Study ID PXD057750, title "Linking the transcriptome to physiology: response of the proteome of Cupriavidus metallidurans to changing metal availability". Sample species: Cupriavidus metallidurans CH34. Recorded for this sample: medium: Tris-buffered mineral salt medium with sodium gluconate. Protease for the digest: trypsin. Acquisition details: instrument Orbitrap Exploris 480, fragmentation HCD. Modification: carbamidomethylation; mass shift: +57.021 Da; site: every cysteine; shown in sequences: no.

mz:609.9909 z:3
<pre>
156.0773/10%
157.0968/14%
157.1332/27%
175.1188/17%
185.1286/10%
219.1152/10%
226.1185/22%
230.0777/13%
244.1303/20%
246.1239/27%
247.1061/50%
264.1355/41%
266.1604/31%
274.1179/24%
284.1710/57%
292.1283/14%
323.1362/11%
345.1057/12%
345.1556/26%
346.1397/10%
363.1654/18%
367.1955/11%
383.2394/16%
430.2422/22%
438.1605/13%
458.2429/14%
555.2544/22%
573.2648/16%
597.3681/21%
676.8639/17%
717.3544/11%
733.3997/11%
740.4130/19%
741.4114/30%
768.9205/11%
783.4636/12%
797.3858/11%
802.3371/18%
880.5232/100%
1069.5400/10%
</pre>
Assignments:
y2 284.17
y3 383.24
y5 597.37
y7 783.46
y8 880.52
y12^2+ 676.86
y13^2+ 733.40
y14^2+ 768.92
b2 292.13
b3 363.17
y2-H2O 266.16
b2-H2O 274.12
b3-H2O 345.16
b3-NH3 346.14
b4-H2O 458.24
b5-H2O 573.26
b7-H2O 802.34
a2 264.14
AI-CO internal 157.13
AI internal 185.13
DN internal 230.08
DK internal 244.13
DND internal 345.11
Likeliest peptide: QYAIDNDKPSVTLVHK (prob. 99%)
Chemical formula: C81H130N22O26 | Mass error: -1.0 ppm | Intensity explained: 64% | Protein: Isocitrate dehydrogenase [NADP] (icd, Q1LJA8) | Protein's organism: Cupriavidus metallidurans | Observed mass: 1826.951 Da | Termini: one end was not made by the enzyme | Order not fixed by the main ion series: Q1-Y2, D5-K8, S10-V11, T12-L13, H15-K16